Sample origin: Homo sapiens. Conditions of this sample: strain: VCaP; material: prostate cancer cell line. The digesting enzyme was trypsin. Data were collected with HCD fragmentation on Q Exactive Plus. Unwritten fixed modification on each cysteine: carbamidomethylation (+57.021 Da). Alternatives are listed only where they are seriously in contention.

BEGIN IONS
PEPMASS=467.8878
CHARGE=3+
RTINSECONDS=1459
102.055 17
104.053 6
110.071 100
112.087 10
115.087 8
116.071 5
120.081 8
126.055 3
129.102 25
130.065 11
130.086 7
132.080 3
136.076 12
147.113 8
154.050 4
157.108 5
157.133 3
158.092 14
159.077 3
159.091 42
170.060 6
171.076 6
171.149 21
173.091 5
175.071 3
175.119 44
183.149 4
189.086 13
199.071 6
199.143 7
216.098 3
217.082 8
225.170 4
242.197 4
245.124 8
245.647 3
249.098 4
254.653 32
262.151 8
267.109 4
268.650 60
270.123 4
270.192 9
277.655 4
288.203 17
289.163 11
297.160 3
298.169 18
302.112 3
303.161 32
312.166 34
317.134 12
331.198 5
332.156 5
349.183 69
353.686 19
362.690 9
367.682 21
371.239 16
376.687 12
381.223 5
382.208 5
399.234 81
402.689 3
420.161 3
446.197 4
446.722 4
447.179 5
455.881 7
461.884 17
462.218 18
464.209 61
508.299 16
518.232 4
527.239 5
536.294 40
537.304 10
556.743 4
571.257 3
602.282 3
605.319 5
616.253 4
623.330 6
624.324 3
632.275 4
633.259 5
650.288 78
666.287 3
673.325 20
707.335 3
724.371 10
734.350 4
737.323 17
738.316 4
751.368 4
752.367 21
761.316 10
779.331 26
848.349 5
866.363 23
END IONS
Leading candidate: RLEHSEWDSSR
Probability correct: 99%
Mods: none; Elemental formula: C58H88N20O21; Share of listed intensity explained: 73%; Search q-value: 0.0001; From protein: Golgin subfamily B member 1 (GOLGB1, Q14789); Stretches of unproven order: R1-L2
What each peak is: 102.06: imm E, 110.07: imm H, 112.09: imm R-NH3, 157.11: y1-H2O, 158.09: y1-NH3, 159.09: imm W, 175.07: internal SS, 175.12: y1, 189.09: internal SE-CO, 199.07: internal SE-H2O, 217.08: internal SE, 242.20: a2, 245.12: y2-NH3, 249.10: internal EH-H2O, 262.15: y2, 267.11: internal EH, 268.65: b4++, 270.19: b2, 302.11: internal WD, 303.16: b5-H2O++, 312.17: b5++, 317.13: y5-NH3++, 332.16: y3-NH3, 349.18: y3, 367.68: b6-H2O++, 371.24: a3, 376.69: b6++, 381.22: b3-H2O, 382.21: b3-NH3, 399.23: b3, 446.20: y4-H2O, 447.18: y4-NH3, 461.88: p-H2O+++, 462.22: p-H2O+++ 13C, 464.21: y4, 508.30: a4, 518.23: b8-H2O++, 527.24: b8++, 536.29: b4, 605.32: b5-H2O, 623.33: b5, 632.28: y5-H2O, 633.26: y5-NH3, 650.29: y5, 724.37: a6, 734.35: b6-H2O, 752.37: b6, 761.32: y6-H2O, 779.33: y6, 848.35: y7-H2O, 866.36: y7